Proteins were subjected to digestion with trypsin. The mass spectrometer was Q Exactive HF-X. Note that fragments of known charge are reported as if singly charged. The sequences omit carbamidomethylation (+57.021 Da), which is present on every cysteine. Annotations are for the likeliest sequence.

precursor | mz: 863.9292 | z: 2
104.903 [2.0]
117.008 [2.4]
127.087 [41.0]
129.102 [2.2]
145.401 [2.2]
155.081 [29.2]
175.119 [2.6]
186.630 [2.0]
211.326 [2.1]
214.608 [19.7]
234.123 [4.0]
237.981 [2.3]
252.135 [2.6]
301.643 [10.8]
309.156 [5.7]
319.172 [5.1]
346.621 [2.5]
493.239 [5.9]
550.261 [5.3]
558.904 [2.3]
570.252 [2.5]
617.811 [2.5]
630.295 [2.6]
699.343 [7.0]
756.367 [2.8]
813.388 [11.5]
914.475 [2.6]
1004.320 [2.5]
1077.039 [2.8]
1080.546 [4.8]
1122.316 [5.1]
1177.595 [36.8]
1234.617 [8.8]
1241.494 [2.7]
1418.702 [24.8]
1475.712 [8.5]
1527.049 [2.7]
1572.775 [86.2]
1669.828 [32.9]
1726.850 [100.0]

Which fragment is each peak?
y1+ 175.119
y3+ 319.172
y7+ 699.343
y8+ 756.367
y9+ 813.388
y12+ 1080.546
y13+ 1177.595
y14+ 1234.617
y14++ 617.811
y16+ 1418.702
y17+ 1475.712
y18+ 1572.775
y19+ 1669.828
b2+ 155.081
b3+ 252.135
b4+ 309.156
b6+ 493.239
b7+ 550.261
b11+ 914.475
b3-H2O+ 234.123
a2+ 127.087
prec+ 1726.850

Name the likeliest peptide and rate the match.
GPPGPSGPPGLGGPPGESGR (secure)